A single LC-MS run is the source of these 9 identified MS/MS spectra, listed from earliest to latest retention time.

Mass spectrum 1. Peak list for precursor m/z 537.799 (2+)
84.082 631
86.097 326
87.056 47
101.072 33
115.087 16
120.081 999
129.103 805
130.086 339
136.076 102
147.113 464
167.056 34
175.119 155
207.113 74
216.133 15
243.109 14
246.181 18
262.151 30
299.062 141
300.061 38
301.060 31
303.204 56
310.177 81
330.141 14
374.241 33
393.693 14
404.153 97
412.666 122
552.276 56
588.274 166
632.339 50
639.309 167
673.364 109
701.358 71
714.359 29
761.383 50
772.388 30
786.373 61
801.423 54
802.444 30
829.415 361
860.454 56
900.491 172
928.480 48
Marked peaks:
- 84.082: imm(K-NH3)
- 86.097: imm(L/I)
- 87.056: imm(N)
- 129.103: y1-H2O
- 130.086: y1-NH3
- 147.113: y1
- 246.181: y2
- 303.204: y3
- 374.241: y4
- 588.274: b5
- 673.364: a6
- 701.358: b6
- 772.388: b7
- 801.423: a8
- 829.415: b8
- 900.491: a9
- 928.480: b9
Possible identities: {"SRTENIAGVK": 0.99}
Modifications: none | Theoretical neutral mass: 1073.5829 Da | Protein's organism: Arabidopsis thaliana

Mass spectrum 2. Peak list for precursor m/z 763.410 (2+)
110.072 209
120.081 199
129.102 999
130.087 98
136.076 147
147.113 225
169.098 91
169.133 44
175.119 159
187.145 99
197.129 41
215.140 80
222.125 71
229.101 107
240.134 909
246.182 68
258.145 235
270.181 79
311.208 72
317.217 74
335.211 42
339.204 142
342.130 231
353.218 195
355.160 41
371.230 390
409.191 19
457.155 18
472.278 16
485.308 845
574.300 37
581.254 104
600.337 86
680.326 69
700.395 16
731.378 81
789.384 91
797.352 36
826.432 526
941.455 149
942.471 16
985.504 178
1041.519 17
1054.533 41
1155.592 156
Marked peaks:
- 129.102: y1-H2O
- 130.087: y1-NH3
- 147.113: y1
- 169.098: internal-PA
- 187.145: internal-IT-CO
- 197.129: internal-IT-H2O
- 215.140: internal-IT
- 240.134: b2-H2O
- 246.182: y2
- 258.145: b2
- 317.217: y3
- 339.204: internal-PAAV
- 342.130: internal-DPE
- 353.218: b3-H2O
- 355.160: internal-DPAA
- 371.230: b3
- 457.155: internal-DPED
- 472.278: b4
- 485.308: y5
- 581.254: internal-PEDPAA
- 600.337: y6
- 700.395: b6
- 826.432: y8
- 941.455: y9
- 1041.519: b9
- 1054.533: y10
- 1155.592: y11
Possible identities: {"EKITLDPEDPAAVK": 0.99}
Modifications: none | Theoretical neutral mass: 1524.8035 Da

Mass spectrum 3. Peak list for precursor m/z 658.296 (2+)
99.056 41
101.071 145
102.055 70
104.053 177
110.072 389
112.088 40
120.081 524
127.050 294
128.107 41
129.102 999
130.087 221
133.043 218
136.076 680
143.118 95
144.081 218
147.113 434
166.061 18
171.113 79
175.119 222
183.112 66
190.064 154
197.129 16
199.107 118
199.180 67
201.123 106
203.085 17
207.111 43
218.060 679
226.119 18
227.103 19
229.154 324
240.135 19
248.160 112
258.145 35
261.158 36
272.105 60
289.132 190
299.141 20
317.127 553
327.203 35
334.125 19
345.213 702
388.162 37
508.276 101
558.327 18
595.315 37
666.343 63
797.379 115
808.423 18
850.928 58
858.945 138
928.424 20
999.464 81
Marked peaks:
- 104.053: imm(M)
- 129.102: y1-H2O
- 130.087: y1-NH3
- 133.043: a1
- 136.076: imm(Y)
- 143.118: internal-VA-CO
- 147.113: y1
- 171.113: internal-VA
- 190.064: a2
- 199.107: internal-PT
- 203.085: internal-AM
- 218.060: b2
- 248.160: y2
- 289.132: a3
- 317.127: b3
- 327.203: y3-H2O
- 334.125: internal-AMM
- 345.213: y3
- 388.162: b4
- 508.276: y4
- 595.315: y5
- 666.343: y6
- 797.379: y7
- 928.424: y8
- 999.464: y9
Possible identities: {"C(+57.02)GVAMMASYPTK": 0.99}
Modifications: carbamidomethylation on C1 | Theoretical neutral mass: 1314.5771 Da

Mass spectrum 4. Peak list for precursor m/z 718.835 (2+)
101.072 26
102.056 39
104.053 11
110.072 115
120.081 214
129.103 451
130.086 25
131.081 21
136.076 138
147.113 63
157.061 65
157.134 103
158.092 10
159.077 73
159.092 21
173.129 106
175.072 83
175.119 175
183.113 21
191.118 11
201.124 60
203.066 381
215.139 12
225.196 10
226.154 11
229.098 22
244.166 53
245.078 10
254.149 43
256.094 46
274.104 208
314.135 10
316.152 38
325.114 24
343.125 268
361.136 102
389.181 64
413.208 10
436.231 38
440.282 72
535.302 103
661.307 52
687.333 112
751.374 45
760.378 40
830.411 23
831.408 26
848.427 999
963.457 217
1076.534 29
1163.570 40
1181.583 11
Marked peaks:
- 102.056: imm(E)
- 120.081: imm(F)
- 131.081: internal-AS-CO
- 158.092: y1-NH3
- 159.077: internal-AS
- 173.129: internal-SI-CO
- 175.072: a2
- 175.119: y1
- 183.113: internal-SI-H2O
- 201.124: internal-SI
- 203.066: b2
- 256.094: b3-H2O
- 274.104: b3
- 314.135: internal-PSE
- 316.152: internal-SID
- 343.125: b4-H2O
- 361.136: b4
- 436.231: y3
- 535.302: y4
- 751.374: y6
- 830.411: y7-H2O
- 831.408: y7-NH3
- 848.427: y7
- 963.457: y8
- 1076.534: y9
- 1163.570: y10
Possible identities: {"SDASIDPSEVFNR": 0.99}
Modifications: none | Theoretical neutral mass: 1435.6579 Da

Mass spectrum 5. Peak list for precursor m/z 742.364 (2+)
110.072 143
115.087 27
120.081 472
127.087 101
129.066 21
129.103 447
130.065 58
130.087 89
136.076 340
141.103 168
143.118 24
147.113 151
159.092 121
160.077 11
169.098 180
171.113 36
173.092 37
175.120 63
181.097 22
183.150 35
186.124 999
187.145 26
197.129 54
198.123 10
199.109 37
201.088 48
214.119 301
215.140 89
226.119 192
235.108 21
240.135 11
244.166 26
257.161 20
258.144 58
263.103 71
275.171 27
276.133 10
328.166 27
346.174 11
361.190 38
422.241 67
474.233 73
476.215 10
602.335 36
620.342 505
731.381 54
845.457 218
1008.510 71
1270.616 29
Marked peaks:
- 120.081: imm(F)
- 129.103: y1-H2O
- 130.087: y1-NH3
- 136.076: imm(Y)
- 147.113: y1
- 171.113: internal-PT-CO
- 181.097: internal-PT-H2O
- 186.124: a2
- 198.123: internal-PQ-CO
- 199.109: internal-PT
- 214.119: b2
- 226.119: internal-PQ
- 235.108: internal-FD-CO
- 257.161: y2-H2O
- 258.144: y2-NH3
- 263.103: internal-FD
- 275.171: y2
- 276.133: internal-FQ
- 328.166: internal-PTF-H2O
- 346.174: internal-PTF
- 361.190: b3
- 422.241: y3
- 474.233: internal-QPTF
- 476.215: b4
- 602.335: y5-H2O
- 620.342: y5
- 731.381: y6-NH3
- 845.457: y7
- 1008.510: y8
- 1270.616: y10
Possible identities: {"NVFDYPQPTFQK": 0.99}
Modifications: none | Theoretical neutral mass: 1482.7143 Da

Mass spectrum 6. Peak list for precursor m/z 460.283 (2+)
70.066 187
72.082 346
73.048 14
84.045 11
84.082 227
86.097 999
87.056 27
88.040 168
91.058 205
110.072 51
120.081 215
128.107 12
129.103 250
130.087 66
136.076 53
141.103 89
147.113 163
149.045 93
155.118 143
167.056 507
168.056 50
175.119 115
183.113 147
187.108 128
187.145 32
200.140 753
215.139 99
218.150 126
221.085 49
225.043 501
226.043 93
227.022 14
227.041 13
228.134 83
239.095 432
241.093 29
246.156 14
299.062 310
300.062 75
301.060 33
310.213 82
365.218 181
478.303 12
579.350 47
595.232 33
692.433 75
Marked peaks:
- 84.082: imm(K-NH3)
- 86.097: imm(L/I)
- 87.056: a1
- 120.081: imm(F)
- 129.103: y1-H2O
- 130.087: y1-NH3
- 147.113: y1
- 200.140: a2
- 218.150: y2
- 228.134: b2
- 365.218: y3
- 478.303: y4
- 579.350: y5
- 692.433: y6
Possible identities: {"NILTIFAK": 0.99}
Modifications: none | Theoretical neutral mass: 918.5539 Da

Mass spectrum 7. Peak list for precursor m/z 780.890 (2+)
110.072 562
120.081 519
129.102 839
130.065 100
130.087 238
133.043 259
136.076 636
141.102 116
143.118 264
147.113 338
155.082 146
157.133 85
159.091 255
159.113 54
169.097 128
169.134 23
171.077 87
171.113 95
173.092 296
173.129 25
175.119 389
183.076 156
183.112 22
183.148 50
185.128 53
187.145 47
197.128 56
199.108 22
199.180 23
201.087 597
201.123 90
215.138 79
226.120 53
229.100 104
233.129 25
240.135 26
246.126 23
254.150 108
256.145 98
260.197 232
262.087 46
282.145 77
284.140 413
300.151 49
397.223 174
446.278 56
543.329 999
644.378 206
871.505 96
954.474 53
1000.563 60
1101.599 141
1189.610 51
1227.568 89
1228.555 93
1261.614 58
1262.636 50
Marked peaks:
- 129.102: y1-H2O
- 130.087: y1-NH3
- 133.043: imm(C(cam))
- 147.113: y1
- 159.091: imm(W)
- 173.092: a2
- 183.076: b2-H2O
- 201.087: b2
- 260.197: y2
- 282.145: b3-H2O
- 397.223: internal-PWL
- 446.278: y3
- 543.329: y4
- 644.378: y5
- 871.505: y7
- 1101.599: y9
Possible identities: {"EAVC(+57.02)TENLTPWLK": 0.99}
Modifications: carbamidomethylation on C4 | Theoretical neutral mass: 1559.7654 Da

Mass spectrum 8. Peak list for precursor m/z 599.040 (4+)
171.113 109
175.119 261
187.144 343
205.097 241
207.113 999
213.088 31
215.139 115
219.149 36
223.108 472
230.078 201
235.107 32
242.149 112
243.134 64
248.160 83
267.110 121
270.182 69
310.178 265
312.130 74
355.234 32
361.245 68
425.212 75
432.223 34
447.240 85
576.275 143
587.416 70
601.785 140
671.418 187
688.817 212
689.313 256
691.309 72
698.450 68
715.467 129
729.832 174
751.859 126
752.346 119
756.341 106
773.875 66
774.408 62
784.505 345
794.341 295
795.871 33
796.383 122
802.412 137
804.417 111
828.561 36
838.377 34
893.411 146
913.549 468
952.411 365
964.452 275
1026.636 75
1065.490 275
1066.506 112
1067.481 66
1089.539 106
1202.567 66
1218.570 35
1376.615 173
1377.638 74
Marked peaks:
- 171.113: b2
- 270.182: b3
- 310.178: y2
- 312.130: internal-SSH
- 425.212: internal-ISSH
- 447.240: y3
- 576.275: y4
- 601.785: y9^2
- 688.817: y11^2
- 689.313: y11^2 iso1
- 691.309: y5
- 795.871: y13^2
- 838.377: y6
- 952.411: y7
- 1065.490: y8
- 1202.567: y9
- 1376.615: y11
Possible identities: {"IGVFGAEETISSHLNFDEHYK": 0.99}
Modifications: none | Theoretical neutral mass: 2392.1335 Da
Likely interfering peptide: GGLGEHGDAVALQLILTK (3+), giving y2 248.160, y3 361.245, y5 587.416, b9 794.341, y7 828.561, b10 893.411, b11 964.452

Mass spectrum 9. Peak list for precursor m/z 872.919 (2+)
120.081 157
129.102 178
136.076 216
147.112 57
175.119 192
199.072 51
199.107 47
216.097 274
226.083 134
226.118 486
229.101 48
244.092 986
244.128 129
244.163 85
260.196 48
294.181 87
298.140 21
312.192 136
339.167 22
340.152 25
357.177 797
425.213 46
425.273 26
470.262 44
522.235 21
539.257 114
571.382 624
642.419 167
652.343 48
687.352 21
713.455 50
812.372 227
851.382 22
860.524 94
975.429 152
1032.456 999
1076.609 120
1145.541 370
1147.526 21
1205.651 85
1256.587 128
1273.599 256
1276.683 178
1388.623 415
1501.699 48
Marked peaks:
- 136.076: imm(Y)
- 175.119: y1
- 226.118: b3-H2O
- 244.128: b3
- 425.213: y3
- 522.235: y4-NH3
- 539.257: y4
- 652.343: y5
- 812.372: y6
- 975.429: y7
- 1032.456: y8
- 1145.541: y9
- 1273.599: y10
- 1388.623: y11
- 1501.699: y12
Possible identities: {"GSVIDQLGYC(+57.02)INSYR": 0.99}
Modifications: carbamidomethylation on C10 | Theoretical neutral mass: 1743.8250 Da
Likely interfering peptide: NEILAESEFAAPTIIK (2+), giving y1 147.112, b2 244.092, y2 260.196, b3 357.177, b4 470.262, y5 571.382, y6 642.419, y7 713.455, y8 860.524, y12 1276.683

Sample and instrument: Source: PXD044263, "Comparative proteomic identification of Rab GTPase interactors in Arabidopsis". The sample was taken from Arabidopsis thaliana. Conditions of this sample: strain: Col-0; material: roots; treatment: naphthyl acetic acid; dose: 5 µM; time: 3 days after treatment (17 days growth); medium: 0.3x Murashige and Skoog, 1% sucrose, liquid; extract: anti-GFP co-immunoprecipitation of crosslinked microsomes. The protease used was trypsin. Acquired on Q Exactive.